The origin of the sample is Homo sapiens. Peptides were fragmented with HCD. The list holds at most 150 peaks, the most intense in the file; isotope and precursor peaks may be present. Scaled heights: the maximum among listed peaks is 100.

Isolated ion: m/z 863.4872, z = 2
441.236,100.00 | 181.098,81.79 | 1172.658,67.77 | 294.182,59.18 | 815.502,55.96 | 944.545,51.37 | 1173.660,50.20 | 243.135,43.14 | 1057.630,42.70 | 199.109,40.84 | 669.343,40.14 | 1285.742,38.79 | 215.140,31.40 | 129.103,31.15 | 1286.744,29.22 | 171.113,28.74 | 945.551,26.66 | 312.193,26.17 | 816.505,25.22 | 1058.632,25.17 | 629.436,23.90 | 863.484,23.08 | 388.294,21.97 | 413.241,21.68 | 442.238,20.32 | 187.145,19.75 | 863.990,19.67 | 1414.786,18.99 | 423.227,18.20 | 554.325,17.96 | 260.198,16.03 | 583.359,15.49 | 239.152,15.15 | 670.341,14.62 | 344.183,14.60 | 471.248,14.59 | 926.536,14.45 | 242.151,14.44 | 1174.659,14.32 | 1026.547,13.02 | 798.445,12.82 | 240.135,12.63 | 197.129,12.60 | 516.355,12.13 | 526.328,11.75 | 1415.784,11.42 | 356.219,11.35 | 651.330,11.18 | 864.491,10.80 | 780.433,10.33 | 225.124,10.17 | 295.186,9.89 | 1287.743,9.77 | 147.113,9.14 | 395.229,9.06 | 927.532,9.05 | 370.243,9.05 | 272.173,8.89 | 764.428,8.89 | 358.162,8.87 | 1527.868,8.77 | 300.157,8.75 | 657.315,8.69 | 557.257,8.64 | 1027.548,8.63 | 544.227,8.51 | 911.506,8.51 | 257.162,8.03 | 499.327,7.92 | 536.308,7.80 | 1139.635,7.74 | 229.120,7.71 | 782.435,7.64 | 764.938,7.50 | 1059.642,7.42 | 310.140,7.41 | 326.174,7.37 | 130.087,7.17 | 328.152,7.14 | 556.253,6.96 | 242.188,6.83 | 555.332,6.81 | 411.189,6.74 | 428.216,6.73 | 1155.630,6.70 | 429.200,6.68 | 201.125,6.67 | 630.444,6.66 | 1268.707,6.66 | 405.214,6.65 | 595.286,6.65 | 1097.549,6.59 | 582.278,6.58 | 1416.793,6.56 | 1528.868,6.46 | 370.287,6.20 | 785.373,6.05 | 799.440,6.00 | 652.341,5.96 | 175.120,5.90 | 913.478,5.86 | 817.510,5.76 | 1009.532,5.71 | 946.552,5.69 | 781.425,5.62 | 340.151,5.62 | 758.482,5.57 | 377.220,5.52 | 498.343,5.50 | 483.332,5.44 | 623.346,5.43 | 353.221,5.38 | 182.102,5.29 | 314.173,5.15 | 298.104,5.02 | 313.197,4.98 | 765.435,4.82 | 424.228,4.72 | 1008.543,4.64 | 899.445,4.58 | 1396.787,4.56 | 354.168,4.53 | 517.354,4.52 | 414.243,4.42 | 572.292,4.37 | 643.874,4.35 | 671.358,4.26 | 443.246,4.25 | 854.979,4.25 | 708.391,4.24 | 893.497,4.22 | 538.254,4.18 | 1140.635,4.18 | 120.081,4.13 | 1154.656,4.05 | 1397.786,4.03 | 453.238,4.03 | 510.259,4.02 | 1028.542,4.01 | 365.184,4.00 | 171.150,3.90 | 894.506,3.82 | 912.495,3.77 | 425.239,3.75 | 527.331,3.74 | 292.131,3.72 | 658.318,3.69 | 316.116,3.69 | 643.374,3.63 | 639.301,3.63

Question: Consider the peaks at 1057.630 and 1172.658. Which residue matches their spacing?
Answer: Observed difference: 115.028. Matching residue: aspartate (D). Residue mass: 115.027.

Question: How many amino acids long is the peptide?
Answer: Length: 15 residues.

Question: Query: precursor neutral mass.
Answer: 1724.960 Da, obtained as 2 × (m/z − 1.00728).

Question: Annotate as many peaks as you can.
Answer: 129.103 = y1-H2O, 130.087 = y1-NH3, 147.113 = y1, 171.113 = a2, 181.098 = b2-H2O, 182.102 = b2-H2O M+1, 187.145 = TL-CO internal, 197.129 = TL-H2O internal, 199.109 = b2, 201.125 = ID-CO internal, 215.140 = TL internal, 225.124 = LE-H2O internal, 229.120 = ID internal, 242.151 = LQ internal, 242.188 = y2-H2O, 243.135 = LE internal, 257.162 = QK internal, 260.198 = y2, 294.182 = b3-H2O, 295.186 = b3-H2O M+1, 298.104 = EGE-H2O internal, 300.157 = IEG internal, 312.193 = b3, 313.197 = b3 M+1, 316.116 = EGE internal, 326.174 = TLE-H2O internal, 340.151 = EID-H2O internal, 344.183 = TLE internal, 356.219 = LEI internal, 358.162 = EID internal, 388.294 = y3, 413.241 = a4, 414.243 = a4 M+1, 423.227 = b4-H2O, 424.228 = b4-H2O M+1, 428.216 = GELQ internal, 429.200 = IEGE internal, 441.236 = b4, 442.238 = b4 M+1, 471.248 = LEID internal, 483.332 = LQKL internal, 498.343 = y4-H2O, 499.327 = y4-NH3, 516.355 = y4, 517.354 = y4 M+1, 526.328 = a5, 527.331 = a5 M+1, 536.308 = b5-H2O, 554.325 = b5, 555.332 = b5 M+1, 629.436 = y5, 630.444 = y5 M+1, 643.374 = y11++, 643.874 = y11++ M+1, 669.343 = b6, 670.341 = b6 M+1, 758.482 = y6, 781.425 = b14-H2O++, 782.435 = b7, 815.502 = y7, 816.505 = y7 M+1, 817.510 = y7 M+2, 854.979 = parent-NH3++, 863.484 = parent++, 863.990 = parent++ M+1, 864.491 = parent++ M+2, 926.536 = y8-H2O, 927.532 = y8-H2O M+1, 944.545 = y8, 945.551 = y8 M+1, 946.552 = y8 M+2, 1057.630 = y9, 1058.632 = y9 M+1, 1059.642 = y9 M+2, 1097.549 = b10, 1154.656 = y10-H2O, 1155.630 = y10-NH3, 1172.658 = y10, 1173.660 = y10 M+1, 1174.659 = y10 M+2, 1268.707 = y11-NH3, 1285.742 = y11, 1286.744 = y11 M+1, 1287.743 = y11 M+2, 1396.787 = y12-H2O, 1397.786 = y12-H2O M+1, 1414.786 = y12, 1415.784 = y12 M+1, 1416.793 = y12 M+2, 1527.868 = y13, 1528.868 = y13 M+1

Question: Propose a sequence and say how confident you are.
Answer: PTLEIDIEGELQKLK
Conf.: 0.99

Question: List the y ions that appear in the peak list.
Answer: y1, y2, y3, y4, y5, y6, y7, y8, y9, y10, y11, y12 and y13.